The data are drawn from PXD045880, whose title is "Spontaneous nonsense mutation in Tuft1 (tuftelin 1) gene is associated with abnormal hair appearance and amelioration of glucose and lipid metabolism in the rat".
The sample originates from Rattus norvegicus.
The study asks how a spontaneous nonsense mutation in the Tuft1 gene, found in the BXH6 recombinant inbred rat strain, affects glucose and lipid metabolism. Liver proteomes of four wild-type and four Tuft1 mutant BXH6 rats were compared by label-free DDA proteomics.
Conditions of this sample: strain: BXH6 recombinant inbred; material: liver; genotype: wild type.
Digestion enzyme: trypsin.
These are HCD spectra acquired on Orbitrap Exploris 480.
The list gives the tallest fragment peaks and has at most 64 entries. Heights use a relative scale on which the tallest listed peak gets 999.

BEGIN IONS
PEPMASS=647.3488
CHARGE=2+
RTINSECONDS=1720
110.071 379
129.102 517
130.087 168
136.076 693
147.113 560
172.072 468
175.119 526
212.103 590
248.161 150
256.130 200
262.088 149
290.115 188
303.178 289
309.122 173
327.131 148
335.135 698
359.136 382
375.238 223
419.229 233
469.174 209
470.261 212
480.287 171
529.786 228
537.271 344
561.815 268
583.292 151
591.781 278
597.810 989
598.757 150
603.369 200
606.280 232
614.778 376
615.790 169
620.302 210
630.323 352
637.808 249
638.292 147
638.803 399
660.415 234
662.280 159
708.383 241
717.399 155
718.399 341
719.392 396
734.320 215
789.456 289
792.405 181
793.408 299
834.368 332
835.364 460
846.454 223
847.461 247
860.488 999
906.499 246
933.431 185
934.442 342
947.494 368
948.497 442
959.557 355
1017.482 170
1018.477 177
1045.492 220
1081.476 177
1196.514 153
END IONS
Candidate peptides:
#1 GNYVAEKISGQK - near certain
PTMs: none
Theoretical neutral mass: 1292.6725 Da
Intensity explained: 29%
Bonds covered: 7 of 11
Neutral mass: 1292.683 Da
Order taken from the database: G1-N2, K7-I8, S9-Q11
Fragment assignments: 129.102: y1-H2O, 130.087: y1-NH3, 136.076: immonium Y, 147.113: y1, 172.072: b2, 335.135: b3, 419.229: y4, 480.287: y9++, 561.815: y10++, 660.415: y6, 789.456: y7, 860.488: y8, 959.557: y9